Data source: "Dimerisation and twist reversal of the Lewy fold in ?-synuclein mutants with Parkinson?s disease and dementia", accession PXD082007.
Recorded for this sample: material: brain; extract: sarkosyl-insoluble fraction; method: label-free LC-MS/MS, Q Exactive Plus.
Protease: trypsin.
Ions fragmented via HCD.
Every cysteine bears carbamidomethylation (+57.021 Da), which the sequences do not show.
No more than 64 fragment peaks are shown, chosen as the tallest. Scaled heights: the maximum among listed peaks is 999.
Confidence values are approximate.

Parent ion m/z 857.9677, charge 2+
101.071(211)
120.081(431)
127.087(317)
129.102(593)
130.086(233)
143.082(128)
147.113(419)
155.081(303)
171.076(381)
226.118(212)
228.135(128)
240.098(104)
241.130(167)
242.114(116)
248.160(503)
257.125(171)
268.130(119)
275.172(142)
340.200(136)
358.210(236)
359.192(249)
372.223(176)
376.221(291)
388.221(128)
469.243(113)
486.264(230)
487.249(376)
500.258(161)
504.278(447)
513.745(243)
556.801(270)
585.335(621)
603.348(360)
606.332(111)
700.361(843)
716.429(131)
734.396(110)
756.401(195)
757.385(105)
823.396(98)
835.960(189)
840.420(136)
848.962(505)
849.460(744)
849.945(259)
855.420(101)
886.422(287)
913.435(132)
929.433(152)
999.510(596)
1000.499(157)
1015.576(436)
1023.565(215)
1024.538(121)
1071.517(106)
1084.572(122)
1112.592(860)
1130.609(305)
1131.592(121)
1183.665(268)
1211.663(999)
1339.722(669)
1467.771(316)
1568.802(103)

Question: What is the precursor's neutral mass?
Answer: Subtract 1.00728 from the m/z and multiply the result by 2: 1713.921 Da.

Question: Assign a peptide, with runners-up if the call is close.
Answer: TRVLDDGELLVQQTK
Reliability: confident, 99%

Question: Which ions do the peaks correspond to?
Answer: {"147.113": "y1 +K", "248.160": "y2 +T", "376.221": "y3 +Q", "504.278": "y4 +Q", "603.348": "y5 +V", "716.429": "y6 +L", "1015.576": "y9 +GEL", "1130.609": "y10 +D", "585.335": "b5", "700.361": "b6 +D", "757.385": "b7 +G", "886.422": "b8 +E", "999.510": "b9 +L", "500.258": "b9++", "1112.592": "b10 +L", "556.801": "b10++", "1211.663": "b11 +V", "606.332": "b11++", "1339.722": "b12 +Q", "1467.771": "b13 +Q", "734.396": "b13++", "129.102": "y1-H2O", "130.086": "y1-NH3", "358.210": "y3-H2O", "359.192": "y3-NH3", "486.264": "y4-H2O", "487.249": "y4-NH3", "241.130": "b2-NH3", "340.200": "b3-NH3", "1183.665": "a11", "848.962": "prec-H2O++", "849.460": "prec-NH3++", "228.135": "int(VQ)", "257.125": "int(QQ)", "101.071": "immonium Q"}

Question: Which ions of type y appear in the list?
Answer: y1, y2, y3, y4, y5, y6, y9 and y10.

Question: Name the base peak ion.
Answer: The m/z 1211.663 peak is b11, meaning the first 11 residues (TRVLDDGELLV), charge 1+.

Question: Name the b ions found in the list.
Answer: b5, b6, b7, b8, b9, b10, b11, b12 and b13.